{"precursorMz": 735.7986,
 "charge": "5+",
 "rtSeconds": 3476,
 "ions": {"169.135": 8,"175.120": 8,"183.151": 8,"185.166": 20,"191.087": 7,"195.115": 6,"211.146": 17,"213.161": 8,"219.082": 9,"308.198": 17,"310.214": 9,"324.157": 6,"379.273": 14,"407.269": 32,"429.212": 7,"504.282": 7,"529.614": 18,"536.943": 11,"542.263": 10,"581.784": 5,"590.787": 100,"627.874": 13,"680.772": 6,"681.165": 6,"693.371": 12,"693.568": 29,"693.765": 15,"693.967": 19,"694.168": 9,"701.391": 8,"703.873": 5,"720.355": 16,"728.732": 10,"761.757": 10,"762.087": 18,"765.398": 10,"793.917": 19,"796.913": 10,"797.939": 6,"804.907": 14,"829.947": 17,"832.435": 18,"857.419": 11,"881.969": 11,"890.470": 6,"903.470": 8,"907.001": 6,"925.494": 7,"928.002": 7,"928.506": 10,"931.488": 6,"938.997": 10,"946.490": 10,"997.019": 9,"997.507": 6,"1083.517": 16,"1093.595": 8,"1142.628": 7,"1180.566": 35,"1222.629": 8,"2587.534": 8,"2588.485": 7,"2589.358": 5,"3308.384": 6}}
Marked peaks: 590.787 -> y10 2+ | 1180.566 -> y10 | 407.269 -> b4 | 693.568 -> y31 5+ 13C | 185.166 -> a2 | 793.917 -> y14 2+ | 693.967 -> y31 5+ 13C3 | 529.614 -> y14 3+ | 308.198 -> int(PPL) | 211.146 -> int(PL) | 720.355 -> y6 | 1083.517 -> y9 | 693.765 -> y31 5+ 13C2 | 379.273 -> a4 | 693.371 -> y31 5+ | 857.419 -> y7 | 542.263 -> y9 2+ | 310.214 -> b3 | 183.151 -> int(PL-CO) | 175.120 -> y1 | 213.161 -> b2 | 1093.595 -> b20 2+ | 504.282 -> y4 | 429.212 -> y7 2+ | 195.115 -> int(PP) | 324.157 -> int(PPE) | 581.784 -> y10-H2O 2+
Suggested sequence: LVPPLVPQRPAQGLM(+15.99)QEPVPPLVPPEHSELSER, carrying a sodium ion in place of a proton (+21.982 Da) at an undetermined site
Posterior probability: 25%
Could also be: another sequence or form - 75%

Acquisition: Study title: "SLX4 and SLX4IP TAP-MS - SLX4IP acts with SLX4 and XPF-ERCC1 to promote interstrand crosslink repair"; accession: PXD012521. Organism: Homo sapiens. Sample details: strain: HEK293T; material: cells; treatment: mitomycin C; dose: 100 ng/ml; time: 24 h; extract: tandem affinity purification (streptavidin and S-protein beads). Cleavage enzyme: trypsin. Spectra were acquired by HCD fragmentation; the instrument was Q Exactive.